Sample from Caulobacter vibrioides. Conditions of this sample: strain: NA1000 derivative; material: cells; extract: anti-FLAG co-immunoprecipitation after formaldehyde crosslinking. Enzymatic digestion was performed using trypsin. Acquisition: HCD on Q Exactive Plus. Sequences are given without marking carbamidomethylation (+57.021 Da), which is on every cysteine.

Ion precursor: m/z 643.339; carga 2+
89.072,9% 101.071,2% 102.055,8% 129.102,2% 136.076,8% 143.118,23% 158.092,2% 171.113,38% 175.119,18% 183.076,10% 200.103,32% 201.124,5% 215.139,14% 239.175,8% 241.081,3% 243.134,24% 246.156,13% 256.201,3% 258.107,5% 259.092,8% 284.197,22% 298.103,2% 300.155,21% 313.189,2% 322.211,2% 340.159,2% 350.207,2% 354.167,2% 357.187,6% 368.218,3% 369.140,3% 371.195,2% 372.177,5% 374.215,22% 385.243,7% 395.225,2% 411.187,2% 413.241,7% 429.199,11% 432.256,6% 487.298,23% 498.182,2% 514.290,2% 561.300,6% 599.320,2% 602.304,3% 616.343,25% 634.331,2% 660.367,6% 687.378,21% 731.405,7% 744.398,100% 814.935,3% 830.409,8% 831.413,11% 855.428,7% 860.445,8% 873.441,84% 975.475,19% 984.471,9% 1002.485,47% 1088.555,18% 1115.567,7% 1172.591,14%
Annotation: 101.071 = imm. Q | 102.055 = imm. E | 143.118 = a2 | 158.092 = y1-17 | 171.113 = b2 | 175.119 = y1 | 200.103 = int QA | 215.139 = int LE-28 | 241.081 = int EE-18 | 243.134 = int LE | 246.156 = y2 | 256.201 = a3 | 258.107 = int EGA | 259.092 = int EE | 284.197 = b3 | 300.155 = int GLE | 313.189 = int IQA | 354.167 = int LEE-18 | 357.187 = y3-17 | 371.195 = int EIQ | 372.177 = int LEE | 374.215 = y3 | 385.243 = a4 | 395.225 = b4-18 | 413.241 = b4 | 429.199 = int GLEE | 487.298 = y4 | 599.320 = y5-17 | 616.343 = y5 | 634.331 = precursor-18^2 | 687.378 = y6 | 744.398 = y7 | 855.428 = y8-18 | 873.441 = y8 | 984.471 = y9-18 | 1002.485 = y9 | 1115.567 = y10 | 1172.591 = y11
Hits:
1) LGLEEGAEIQAR	0.99
Mods: none; Elemental formula: C54H92N16O20; Share of listed intensity explained: 80%; Bond coverage: 11 of 11; Protein match: DUF885 domain-containing protein (CCNA_03148, A0A0H3CAV8); Location: 298-309; Protein's organism: Caulobacter vibrioides; Measured neutral mass: 1284.663 Da; Residues the ladder does not order: none